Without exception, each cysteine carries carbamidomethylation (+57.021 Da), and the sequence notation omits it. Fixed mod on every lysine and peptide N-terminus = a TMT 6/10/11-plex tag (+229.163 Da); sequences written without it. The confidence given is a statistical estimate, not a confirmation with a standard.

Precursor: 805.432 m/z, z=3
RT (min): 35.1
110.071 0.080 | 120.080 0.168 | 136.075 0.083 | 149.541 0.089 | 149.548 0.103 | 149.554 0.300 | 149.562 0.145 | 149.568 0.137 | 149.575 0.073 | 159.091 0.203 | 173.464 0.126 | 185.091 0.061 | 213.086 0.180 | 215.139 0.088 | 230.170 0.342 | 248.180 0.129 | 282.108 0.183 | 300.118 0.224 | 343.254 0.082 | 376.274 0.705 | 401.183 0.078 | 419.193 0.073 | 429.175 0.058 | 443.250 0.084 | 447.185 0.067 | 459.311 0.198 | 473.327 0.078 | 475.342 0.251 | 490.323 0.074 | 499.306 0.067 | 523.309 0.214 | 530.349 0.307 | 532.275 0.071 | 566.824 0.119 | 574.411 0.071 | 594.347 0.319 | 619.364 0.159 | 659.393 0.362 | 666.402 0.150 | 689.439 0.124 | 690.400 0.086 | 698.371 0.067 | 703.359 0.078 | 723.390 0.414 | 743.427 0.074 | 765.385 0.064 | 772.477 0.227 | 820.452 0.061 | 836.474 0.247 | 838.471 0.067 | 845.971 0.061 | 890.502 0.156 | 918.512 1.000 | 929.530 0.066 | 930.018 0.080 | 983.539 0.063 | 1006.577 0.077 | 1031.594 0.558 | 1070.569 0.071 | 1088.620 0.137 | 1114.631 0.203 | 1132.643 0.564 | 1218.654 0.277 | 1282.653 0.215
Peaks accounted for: 376.274 = y(1) +K, 523.309 = y(2) +M(ox), 594.347 = y(3) +A, 723.390 = y(4) +E, 836.474 = y(5) +L, 983.539 = y(6) +F, 1070.569 = y(7) +S, 1282.653 = y(9) +PD, 343.254 = b(1) +L, 490.323 = b(2) +F, 619.364 = b(3) +E, 690.400 = b(4) +A, 918.512 = b(6) +DL, 1031.594 = b(7) +L, 1132.643 = b(8) +T, 459.311 = y(2)-CH4SO, 530.349 = y(3)-CH4SO, 659.393 = y(4)-CH4SO, 772.477 = y(5)-CH4SO, 1006.577 = y(7)-CH4SO, 1218.654 = y(9)-CH4SO, 1114.631 = b(8)-H2O, 185.091 = PD-CO internal, 213.086 = PD internal, 215.139 = LT internal, 282.108 = PDS-H2O internal, 300.118 = PDS internal, 443.250 = DLLT internal, 447.185 = PDSF internal, 120.080 = F immonium, 230.170 = whole tag
Best match: LFEADLLTPDSFLEAM(ox)K (0.99)
Mods: oxidation on M16
Calculated monoisotopic mass: 2413.2856 Da
Intensity explained: 69%
Bonds covered: 14 of 16
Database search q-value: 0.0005
Protein match: NAD-dependent epimerase/dehydratase domain-containing protein (CTHT_0049530, G0SBA6)
Taxon: Chaetomium thermophilum
Precursor neutral mass: 2413.274 Da

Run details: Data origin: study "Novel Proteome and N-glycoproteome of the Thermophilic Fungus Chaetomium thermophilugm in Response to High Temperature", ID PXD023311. Derived from Thermochaetoides thermophila. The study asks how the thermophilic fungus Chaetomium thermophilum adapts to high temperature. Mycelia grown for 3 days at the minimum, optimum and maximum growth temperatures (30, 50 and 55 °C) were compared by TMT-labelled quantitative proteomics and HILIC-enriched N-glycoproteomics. Cleaved with trypsin. Data were collected with HCD fragmentation on Q Exactive Plus.